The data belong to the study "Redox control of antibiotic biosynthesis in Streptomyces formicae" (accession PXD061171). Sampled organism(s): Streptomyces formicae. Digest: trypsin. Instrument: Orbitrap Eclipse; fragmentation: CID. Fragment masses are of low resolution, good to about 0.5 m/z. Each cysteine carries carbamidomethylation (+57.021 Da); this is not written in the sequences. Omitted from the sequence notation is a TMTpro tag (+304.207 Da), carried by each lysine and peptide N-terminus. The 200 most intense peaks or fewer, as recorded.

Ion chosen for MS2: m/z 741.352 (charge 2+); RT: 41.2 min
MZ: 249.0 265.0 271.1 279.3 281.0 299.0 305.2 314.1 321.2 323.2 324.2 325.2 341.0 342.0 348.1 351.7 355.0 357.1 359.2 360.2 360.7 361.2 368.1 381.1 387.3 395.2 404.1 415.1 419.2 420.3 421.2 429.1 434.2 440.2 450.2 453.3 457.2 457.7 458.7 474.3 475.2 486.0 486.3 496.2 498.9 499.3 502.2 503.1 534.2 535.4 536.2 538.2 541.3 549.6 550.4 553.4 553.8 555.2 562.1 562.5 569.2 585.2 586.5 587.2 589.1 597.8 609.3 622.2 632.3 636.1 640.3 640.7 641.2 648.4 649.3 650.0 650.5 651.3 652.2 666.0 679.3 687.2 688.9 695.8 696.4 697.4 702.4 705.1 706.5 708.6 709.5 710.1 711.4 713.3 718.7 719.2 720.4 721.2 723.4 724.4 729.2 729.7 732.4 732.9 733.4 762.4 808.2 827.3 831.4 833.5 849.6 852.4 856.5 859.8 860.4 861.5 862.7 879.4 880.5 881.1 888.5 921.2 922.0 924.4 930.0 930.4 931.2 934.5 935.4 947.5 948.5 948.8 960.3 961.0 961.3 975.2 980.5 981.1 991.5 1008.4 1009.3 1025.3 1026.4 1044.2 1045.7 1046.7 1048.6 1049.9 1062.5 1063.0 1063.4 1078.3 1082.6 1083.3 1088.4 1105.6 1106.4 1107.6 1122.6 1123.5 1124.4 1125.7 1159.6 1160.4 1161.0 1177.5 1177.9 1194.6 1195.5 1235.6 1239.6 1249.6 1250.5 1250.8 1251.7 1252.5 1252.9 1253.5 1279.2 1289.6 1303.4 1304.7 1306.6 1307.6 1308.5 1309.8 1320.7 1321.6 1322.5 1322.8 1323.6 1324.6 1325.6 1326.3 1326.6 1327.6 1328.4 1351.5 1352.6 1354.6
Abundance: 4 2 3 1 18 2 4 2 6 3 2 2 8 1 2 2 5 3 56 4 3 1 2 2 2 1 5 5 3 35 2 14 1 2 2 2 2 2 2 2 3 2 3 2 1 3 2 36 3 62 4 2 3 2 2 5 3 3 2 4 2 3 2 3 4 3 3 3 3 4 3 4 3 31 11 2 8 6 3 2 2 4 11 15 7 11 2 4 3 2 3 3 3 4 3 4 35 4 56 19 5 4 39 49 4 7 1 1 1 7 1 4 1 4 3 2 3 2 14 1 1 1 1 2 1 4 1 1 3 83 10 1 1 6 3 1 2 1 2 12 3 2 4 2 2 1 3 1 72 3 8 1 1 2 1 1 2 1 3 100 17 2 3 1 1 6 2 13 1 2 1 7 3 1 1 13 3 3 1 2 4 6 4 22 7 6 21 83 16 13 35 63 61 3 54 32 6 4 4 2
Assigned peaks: 359.2 [y3]; 360.2 [y3 isotope]; 420.3 [b1]; 421.2 [b1 isotope]; 474.3 [y4]; 535.4 [b2]; 536.2 [b2 isotope]; 632.3 [b3-NH3]; 649.3 [b3]; 702.4 [b4-H2O]; 720.4 [b4]; 732.4 [precursor-H2O++]; 762.4 [y6]; 833.5 [y7]; 880.5 [b5]; 930.4 [y8-NH3]; 947.5 [y8]; 948.5 [y8 isotope]; 1008.4 [b6]; 1009.3 [b6 isotope]; 1062.5 [y9]; 1123.5 [b7]; 1124.4 [b7 isotope]; 1177.5 [b8-NH3]; 1194.6 [b8]; 1195.5 [b8 isotope]; 1307.6 [b9]; 1308.5 [b9 isotope]
Putative IDs:
* DDNACQDALR, almost certain, 99%
Elemental formula: C52[13C]7H97N17[15N]2O23S
Monoisotopic mass: 1480.6901 Da
Matched intensity: 37%
Backbone bonds with an ion: 9 of 9
Protein: methylmalonyl-CoA mutase (KY5_0406, A0A291Q1Q7)
Observed mass: 1480.689 Da